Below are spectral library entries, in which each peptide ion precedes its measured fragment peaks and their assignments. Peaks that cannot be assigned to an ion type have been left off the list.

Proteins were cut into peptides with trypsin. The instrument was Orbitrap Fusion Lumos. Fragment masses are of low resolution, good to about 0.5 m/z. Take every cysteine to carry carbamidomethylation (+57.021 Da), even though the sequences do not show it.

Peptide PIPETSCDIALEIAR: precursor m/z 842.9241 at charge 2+
175.2 15 y1
183.1 41 a2
211.3 21 b2
229.1 21 y2-NH3
246.3 16 y2
359.2 13 y3
601.4 17 y5
625.2 18 b6
672.5 19 y6
737.9 100 y13++
900.3 21 b8
1248.6 17 y11
Reliability: 90%